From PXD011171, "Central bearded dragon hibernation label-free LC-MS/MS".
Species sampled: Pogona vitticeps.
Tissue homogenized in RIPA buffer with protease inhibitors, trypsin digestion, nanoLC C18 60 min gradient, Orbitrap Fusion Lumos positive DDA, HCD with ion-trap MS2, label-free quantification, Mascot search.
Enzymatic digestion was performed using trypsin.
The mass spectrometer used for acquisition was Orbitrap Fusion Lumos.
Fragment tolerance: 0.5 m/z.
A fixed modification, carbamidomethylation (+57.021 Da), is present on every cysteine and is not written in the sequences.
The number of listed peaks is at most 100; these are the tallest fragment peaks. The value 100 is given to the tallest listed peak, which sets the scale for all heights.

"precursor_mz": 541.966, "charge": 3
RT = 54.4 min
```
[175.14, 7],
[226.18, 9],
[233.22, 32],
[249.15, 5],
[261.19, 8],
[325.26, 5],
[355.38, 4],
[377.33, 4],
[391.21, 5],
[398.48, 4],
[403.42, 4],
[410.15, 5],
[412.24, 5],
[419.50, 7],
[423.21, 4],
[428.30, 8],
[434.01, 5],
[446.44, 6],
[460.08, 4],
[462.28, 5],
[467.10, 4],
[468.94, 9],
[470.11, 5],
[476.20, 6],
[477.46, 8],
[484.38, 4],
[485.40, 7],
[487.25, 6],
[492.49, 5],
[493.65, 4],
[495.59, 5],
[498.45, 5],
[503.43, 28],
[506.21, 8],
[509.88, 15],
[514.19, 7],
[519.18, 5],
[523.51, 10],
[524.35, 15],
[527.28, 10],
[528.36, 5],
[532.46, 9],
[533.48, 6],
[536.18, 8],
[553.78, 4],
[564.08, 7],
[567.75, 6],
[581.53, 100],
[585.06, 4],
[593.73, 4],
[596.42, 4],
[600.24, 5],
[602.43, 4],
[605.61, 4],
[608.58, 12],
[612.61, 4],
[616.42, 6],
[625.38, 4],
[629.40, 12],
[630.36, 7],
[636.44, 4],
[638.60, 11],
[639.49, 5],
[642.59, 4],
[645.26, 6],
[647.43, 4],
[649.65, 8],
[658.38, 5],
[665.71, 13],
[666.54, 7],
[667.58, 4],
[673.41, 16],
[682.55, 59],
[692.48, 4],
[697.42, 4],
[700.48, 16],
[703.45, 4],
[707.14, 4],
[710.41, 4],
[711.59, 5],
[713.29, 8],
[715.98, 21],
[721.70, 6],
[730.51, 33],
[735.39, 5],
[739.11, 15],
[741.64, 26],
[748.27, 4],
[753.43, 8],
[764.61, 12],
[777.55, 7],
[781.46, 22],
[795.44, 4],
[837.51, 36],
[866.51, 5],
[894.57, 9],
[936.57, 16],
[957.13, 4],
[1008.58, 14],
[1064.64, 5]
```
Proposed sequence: FLSDPQVHAILVER (prob. 99%)
Mods: none | Cleavages seen: 9 of 13 | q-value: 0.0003 | Taxon: Pogona vitticeps
Peak identities: 581.53 (y10++), 682.55 (y12++), 837.51 (y7+), 233.22 (a2+), 673.41 (y12-H2O++), 936.57 (y8+), 700.48 (y6+), 739.11 (y13++), 629.40 (y5+), 468.94 (y8++), 536.18 (prec-H2O+++), 261.19 (b2+), 175.14 (y1+), 1064.64 (y9+)